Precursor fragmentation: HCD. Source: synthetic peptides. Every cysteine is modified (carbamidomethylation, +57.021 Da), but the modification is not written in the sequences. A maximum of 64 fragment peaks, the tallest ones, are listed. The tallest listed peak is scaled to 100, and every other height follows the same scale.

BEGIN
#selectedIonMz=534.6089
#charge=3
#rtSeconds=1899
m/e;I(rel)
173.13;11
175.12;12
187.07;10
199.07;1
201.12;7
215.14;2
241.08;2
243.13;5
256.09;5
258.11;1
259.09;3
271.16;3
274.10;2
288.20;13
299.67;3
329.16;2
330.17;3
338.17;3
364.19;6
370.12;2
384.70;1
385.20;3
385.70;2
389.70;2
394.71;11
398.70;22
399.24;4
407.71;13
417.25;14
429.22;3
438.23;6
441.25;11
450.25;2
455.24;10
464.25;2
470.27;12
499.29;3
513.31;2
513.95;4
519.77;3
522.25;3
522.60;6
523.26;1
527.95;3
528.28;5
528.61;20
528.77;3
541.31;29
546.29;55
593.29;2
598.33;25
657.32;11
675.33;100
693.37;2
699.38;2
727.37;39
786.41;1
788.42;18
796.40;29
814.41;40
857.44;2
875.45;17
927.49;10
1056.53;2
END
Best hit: RLEAAGESLEEEIR (0.99)
PTMs: none | Chemical formula: C66H112N20O26 | Mass error: -0.5 ppm | Matched intensity: 94% | Observed mass: 1600.805 Da | Order not fixed by the main ion series: R1-E3
Peak identities:
* 675.33 = y5
* 546.29 = y4
* 814.41 = b8
* 727.37 = b7
* 796.40 = b8-H2O
* 541.31 = b5
* 598.33 = b6
* 398.70 = b8-H2O²⁺
* 528.61 = prec-H2O³⁺
* 788.42 = y6
* 875.45 = y7
* 417.25 = y3
* 288.20 = y2
* 407.71 = b8²⁺
* 175.12 = y1
* 470.27 = b4
* 657.32 = y5-H2O
* 173.13 = int. SL-CO
* 394.71 = y6²⁺
* 187.07 = int. GE
* 927.49 = b9
* 455.24 = b9-H2O²⁺
* 201.12 = int. SL
* 438.23 = y7²⁺
* 364.19 = b7²⁺
* 528.28 = y4-H2O
* 243.13 = int. LE
* 256.09 = int. GES-H2O
* 399.24 = b3
* 338.17 = y5²⁺
* 519.77 = b10-H2O²⁺
* 528.77 = b10²⁺
* 522.25 = y9-H2O²⁺
* 271.16 = b5²⁺
* 259.09 = int. EE
* 330.17 = int. ESL
* 299.67 = b6²⁺
* 429.22 = y7-H2O²⁺
* 857.44 = y7-H2O
* 241.08 = int. EE-H2O
* 329.16 = y5-H2O²⁺
* 385.70 = y6-H2O²⁺
* 215.14 = int. LE-CO
* 464.25 = b9²⁺
* 699.38 = a7
* 513.31 = a5
* 274.10 = int. GES
* 1056.53 = b10
* 593.29 = b11²⁺
* 786.41 = a8
* 258.11 = int. AGE